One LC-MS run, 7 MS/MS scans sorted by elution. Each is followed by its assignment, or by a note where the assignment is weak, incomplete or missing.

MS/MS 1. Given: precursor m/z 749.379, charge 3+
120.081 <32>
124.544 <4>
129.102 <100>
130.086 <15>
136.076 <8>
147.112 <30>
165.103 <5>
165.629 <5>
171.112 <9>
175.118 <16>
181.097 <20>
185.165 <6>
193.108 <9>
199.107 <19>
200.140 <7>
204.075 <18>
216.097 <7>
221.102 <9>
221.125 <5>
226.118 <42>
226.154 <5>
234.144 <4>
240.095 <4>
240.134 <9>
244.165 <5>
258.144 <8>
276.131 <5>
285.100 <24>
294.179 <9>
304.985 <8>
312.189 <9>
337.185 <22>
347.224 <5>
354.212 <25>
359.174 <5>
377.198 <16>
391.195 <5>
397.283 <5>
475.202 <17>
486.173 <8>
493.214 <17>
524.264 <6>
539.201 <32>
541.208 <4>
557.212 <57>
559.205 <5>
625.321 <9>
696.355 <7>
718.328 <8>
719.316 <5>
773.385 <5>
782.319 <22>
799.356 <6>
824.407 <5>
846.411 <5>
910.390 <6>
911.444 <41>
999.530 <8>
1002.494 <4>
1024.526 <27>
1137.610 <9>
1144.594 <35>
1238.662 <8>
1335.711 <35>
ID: HM(+15.99)NSAPQKPTLLSQATFTEK at M+1
ID confidence: 0.99
Peak annotations: 147.112 is y1, 377.198 is y3, 524.264 is y4, 625.321 is y5, 696.355 is y6, 824.407 is y7, 911.444 is y8, 1024.526 is y9, 1137.610 is y10, 1238.662 is y11, 1335.711 is y12, 285.100 is b2, 486.173 is b4, 557.212 is b5, 782.319 is b7, 129.102 is y1-H2O, 130.086 is y1-NH3, 258.144 is y2-H2O, 221.102 is b2-CH4SO, 493.214 is b5-CH4SO, 539.201 is b5-H2O, 718.328 is b7-CH4SO, 171.112 is internal PT-CO, 181.097 is internal PT-H2O, 199.107 is internal PT, 216.097 is internal SQ, 226.118 is internal PQ, 226.154 is internal KP, 294.179 is internal PTL-H2O, 312.189 is internal PTL, 354.212 is internal PQK, 120.081 is immonium F

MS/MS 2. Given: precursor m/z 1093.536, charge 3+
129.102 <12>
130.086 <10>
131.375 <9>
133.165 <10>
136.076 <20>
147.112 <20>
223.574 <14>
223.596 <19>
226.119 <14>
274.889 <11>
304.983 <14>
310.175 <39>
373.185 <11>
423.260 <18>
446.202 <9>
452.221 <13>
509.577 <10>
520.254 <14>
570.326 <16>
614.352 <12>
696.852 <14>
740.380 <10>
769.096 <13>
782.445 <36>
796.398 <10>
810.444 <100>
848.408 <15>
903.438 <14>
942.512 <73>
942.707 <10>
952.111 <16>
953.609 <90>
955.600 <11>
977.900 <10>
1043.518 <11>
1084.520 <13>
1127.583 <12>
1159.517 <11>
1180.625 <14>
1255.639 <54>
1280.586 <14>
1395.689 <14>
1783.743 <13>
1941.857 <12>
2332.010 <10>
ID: VSRPEAAVPGYQHSSESVNTHTPQFFIYK at M+2
ID confidence: 0.90
Peak annotations: 147.112 is y1, 310.175 is y2, 423.260 is y3, 570.326 is y4, 942.512 is y7, 1180.625 is y9, 1395.689 is y11, 810.444 is b8, 1127.583 is b11, 1255.639 is b12, 696.852 is b13++, 848.408 is b16++, 129.102 is y1-H2O, 130.086 is y1-NH3, 782.445 is a8, 226.119 is internal PQ, 373.185 is internal PQF, 446.202 is internal PGYQ, 452.221 is internal VNTH, 520.254 is internal PQFF, 796.398 is internal PQFFIY, 136.076 is immonium Y

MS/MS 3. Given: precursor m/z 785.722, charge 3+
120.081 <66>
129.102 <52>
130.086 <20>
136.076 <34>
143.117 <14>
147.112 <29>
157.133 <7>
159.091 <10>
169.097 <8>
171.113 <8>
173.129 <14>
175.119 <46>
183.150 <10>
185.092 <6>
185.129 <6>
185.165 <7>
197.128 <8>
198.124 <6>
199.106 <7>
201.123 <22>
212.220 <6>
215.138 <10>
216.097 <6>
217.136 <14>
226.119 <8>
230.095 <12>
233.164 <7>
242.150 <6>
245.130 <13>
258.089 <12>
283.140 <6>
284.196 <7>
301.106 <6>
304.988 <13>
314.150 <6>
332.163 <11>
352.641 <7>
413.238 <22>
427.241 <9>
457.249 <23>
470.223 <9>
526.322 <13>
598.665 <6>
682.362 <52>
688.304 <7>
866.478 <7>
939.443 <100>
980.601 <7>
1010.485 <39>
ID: MLSLIGDAAASQSVAPC(+57.02)PQPGQR at M+1
ID confidence: 0.90
Peak annotations: 175.119 is y1, 457.249 is y4, 682.362 is y6, 939.443 is y8, 470.223 is y8++, 1010.485 is y9, 245.130 is b2, 332.163 is b3, 314.150 is b3-H2O, 427.241 is b4-H2O, 217.136 is a2, 283.140 is internal QPG, 284.196 is internal LIG

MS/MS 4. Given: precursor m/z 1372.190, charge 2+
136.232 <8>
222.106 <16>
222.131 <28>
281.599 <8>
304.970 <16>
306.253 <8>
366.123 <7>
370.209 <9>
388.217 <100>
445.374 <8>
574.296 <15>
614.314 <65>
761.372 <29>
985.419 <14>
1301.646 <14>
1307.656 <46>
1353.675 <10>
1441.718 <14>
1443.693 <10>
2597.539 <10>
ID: KAVGSMPTAGSAGSVPENLNLFPEPGSK at M+1
ID confidence: 0.60
Other candidates: anything else [0.40]
Peak annotations: 388.217 is y4, 614.314 is y6, 761.372 is y7, 1441.718 is y13, 1307.656 is y27++, 574.296 is b6, 1301.646 is b15, 370.209 is y4-H2O

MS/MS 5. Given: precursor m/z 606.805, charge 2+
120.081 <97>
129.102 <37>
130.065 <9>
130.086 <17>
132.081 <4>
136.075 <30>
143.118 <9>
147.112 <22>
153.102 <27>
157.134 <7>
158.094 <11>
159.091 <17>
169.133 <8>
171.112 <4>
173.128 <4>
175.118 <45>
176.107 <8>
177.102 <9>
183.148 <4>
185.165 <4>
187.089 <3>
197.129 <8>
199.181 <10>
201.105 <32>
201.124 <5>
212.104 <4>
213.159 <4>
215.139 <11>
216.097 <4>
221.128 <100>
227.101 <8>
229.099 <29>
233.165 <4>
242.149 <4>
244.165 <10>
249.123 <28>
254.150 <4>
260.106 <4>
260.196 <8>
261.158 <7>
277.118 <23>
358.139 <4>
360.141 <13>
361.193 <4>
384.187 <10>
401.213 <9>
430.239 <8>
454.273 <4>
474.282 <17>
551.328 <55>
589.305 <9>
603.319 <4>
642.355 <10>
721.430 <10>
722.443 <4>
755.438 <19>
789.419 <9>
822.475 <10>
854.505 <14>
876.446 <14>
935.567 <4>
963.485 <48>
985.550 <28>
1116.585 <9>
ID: TFSSSLDLWR at M+1
ID confidence: 0.99
Peak annotations: 175.118 is y1, 361.193 is y2, 474.282 is y3, 589.305 is y4, 789.419 is y6, 876.446 is y7, 963.485 is y8, 249.123 is b2, 158.094 is y1-NH3, 221.128 is a2, 120.081 is immonium F, 159.091 is immonium W

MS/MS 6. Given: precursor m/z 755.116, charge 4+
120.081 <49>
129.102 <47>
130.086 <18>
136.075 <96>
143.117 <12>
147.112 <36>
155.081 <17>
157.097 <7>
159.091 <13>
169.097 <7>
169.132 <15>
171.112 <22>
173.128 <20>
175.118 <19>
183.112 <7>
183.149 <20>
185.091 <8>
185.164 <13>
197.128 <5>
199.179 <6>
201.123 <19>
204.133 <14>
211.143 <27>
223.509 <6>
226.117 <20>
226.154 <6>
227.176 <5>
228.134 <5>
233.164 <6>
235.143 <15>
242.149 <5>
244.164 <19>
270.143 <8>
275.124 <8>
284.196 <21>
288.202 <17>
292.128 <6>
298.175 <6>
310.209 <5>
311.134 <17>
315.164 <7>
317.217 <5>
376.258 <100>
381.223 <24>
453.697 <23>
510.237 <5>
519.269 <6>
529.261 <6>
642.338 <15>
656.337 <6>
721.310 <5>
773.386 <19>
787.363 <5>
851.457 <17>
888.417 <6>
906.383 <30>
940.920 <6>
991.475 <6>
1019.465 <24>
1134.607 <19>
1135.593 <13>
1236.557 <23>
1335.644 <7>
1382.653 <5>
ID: HHLMDSQGLYVTSPLVSNFTMHSDLGK at M+3
ID confidence: 0.99
Peak annotations: 147.112 is y1, 204.133 is y2, 317.217 is y3, 519.269 is y5, 656.337 is y6, 787.363 is y7, 888.417 is y8, 1236.557 is y11, 1335.644 is y12, 773.386 is y14++, 275.124 is b2, 721.310 is b6, 906.383 is b8, 453.697 is b8++, 1019.465 is b9, 510.237 is b9++, 1382.653 is b12, 129.102 is y1-H2O, 130.086 is y1-NH3, 991.475 is a9, 298.175 is internal SPL, 310.209 is internal PLV, 120.081 is immonium F, 136.075 is immonium Y

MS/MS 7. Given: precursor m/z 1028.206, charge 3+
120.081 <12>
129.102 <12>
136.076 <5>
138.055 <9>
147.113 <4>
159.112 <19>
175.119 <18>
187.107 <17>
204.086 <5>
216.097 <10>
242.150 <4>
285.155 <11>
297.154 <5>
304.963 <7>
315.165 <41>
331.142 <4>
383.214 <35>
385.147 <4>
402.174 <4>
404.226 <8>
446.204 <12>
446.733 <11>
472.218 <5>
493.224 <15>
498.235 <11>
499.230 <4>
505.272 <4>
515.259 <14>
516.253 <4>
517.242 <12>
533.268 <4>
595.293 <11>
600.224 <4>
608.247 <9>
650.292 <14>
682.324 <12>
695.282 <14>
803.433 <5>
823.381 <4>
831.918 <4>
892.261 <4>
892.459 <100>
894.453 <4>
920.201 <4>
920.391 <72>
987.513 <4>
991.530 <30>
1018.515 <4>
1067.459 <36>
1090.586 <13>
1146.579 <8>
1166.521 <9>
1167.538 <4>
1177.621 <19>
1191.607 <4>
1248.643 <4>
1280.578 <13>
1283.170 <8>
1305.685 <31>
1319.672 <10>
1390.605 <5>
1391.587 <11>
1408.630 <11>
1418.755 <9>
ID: SVQMAPLVHDIQSQQLGASVVPLSPDHAR at M+2
ID confidence: 0.85
Other candidates: anything else [0.15]
Peak annotations: 175.119 is y1, 383.214 is y3, 498.235 is y4, 595.293 is y5, 682.324 is y6, 892.459 is y8, 446.733 is y8++, 991.530 is y9, 1090.586 is y10, 1177.621 is y11, 1305.685 is y13, 1418.755 is y14, 187.107 is b2, 315.165 is b3, 446.204 is b4, 517.242 is b5, 1191.607 is b11, 1319.672 is b12, 831.918 is b15++, 297.154 is b3-H2O, 499.230 is b5-H2O, 1283.170 is b25-H2O++, 159.112 is a2, 216.097 is internal QS, 242.150 is internal IQ, 331.142 is internal QMA

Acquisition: The sample was sourced from Mus musculus. Proteomic profiling of mouse male germ cells isolated at nine sub-stages of spermatogenesis, from spermatogonia through meiosis to round spermatids. Each sample's peptides were split into five high-pH fractions and each fraction was analysed three times. The proteins were cleaved with trypsin. The mass spectrometer used was Q Exactive HF, with HCD as the fragmentation method.